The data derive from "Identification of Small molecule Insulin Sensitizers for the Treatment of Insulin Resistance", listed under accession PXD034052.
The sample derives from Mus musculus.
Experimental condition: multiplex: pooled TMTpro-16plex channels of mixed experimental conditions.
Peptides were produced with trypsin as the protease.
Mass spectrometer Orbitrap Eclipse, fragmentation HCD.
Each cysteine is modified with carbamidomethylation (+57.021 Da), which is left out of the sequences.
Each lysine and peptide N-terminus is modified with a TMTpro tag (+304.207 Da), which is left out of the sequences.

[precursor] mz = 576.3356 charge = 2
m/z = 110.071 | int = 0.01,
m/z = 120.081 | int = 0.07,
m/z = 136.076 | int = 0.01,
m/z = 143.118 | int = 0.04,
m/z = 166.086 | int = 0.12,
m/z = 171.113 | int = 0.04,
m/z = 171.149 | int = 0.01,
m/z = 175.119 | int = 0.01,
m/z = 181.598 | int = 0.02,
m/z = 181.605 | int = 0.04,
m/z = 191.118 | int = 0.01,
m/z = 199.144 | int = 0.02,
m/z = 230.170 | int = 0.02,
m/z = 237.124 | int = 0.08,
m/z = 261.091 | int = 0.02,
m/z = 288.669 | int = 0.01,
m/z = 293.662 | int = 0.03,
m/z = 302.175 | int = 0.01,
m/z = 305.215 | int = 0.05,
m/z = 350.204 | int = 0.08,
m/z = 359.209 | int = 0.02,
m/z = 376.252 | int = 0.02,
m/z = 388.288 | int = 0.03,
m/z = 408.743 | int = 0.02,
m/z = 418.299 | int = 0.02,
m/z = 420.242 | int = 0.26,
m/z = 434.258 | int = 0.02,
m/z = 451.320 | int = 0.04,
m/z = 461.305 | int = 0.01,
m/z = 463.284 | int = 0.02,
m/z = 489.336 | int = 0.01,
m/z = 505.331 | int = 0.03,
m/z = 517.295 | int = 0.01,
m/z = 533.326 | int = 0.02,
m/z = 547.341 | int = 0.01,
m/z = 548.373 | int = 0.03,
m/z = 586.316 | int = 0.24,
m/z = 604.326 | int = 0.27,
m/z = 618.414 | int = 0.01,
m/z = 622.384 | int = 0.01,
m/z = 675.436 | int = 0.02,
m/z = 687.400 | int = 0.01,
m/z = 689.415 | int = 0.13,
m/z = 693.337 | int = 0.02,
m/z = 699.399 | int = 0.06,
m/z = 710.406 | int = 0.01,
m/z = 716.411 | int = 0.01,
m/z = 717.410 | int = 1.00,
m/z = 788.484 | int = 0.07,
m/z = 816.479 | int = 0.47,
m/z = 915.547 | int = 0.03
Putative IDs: {"DPSLVVAF": 0.99}
PTMs: only the fixed ones
Error: +0.7 ppm
Intensity explained: 81%
Cleavages seen: 7 of 7
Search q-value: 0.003
Organism: Mus musculus
Neutral mass: 1150.657 Da
Cleavage: one end was not made by the enzyme
Stretches of unproven order: none
Peak identities:
166.086	y1 +F
237.124	y2 +A
420.242	b1 +D
517.295	b2 +P
604.326	b3 +S
717.410	b4 +L
816.479	b5 +V
915.547	b6 +V
586.316	b3-H2O
699.399	b4-H2O
689.415	a4
788.484	a5
143.118	internal VA-CO
171.113	internal VA
171.149	internal VV-CO
199.144	internal VV
120.081	F immonium
305.215	tag ion